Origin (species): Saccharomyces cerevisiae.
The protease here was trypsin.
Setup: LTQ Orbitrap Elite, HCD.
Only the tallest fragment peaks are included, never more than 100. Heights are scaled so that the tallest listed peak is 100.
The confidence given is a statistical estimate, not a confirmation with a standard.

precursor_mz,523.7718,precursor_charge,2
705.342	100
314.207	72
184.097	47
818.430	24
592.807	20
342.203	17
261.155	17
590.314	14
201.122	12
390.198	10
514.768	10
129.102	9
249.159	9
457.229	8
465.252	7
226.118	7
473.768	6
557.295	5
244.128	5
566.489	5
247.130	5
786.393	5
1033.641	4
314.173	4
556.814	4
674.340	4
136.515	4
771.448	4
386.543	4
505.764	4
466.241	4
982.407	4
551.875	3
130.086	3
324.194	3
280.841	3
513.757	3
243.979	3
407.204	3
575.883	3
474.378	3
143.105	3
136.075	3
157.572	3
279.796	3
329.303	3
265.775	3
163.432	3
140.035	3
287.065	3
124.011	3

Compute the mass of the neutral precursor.
1045.529 Da, the result of (m/z minus 1.00728) times 2.

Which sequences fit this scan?
#1 K(+100.02)IDSLENK (confidence 99%)

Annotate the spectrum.
261.155 -> y(2); 390.198 -> y(3); 590.314 -> y(5); 705.342 -> y(6); 818.430 -> y(7); 342.203 -> b(2); 457.229 -> b(3); 786.393 -> b(6); 129.102 -> y(1)-18; 130.086 -> y(1)-17; 244.128 -> y(2)-17; 324.194 -> b(2)-18; 201.122 -> a(1); 314.207 -> a(2); 514.768 -> precursor-18^2+

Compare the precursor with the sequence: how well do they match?
With a calculated m/z of 523.7719, the error comes to -0.1 ppm.

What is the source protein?
F(1)-ATPase inhibitor IF(1), mitochondrial (INH1, P01097), residues 72 to 79.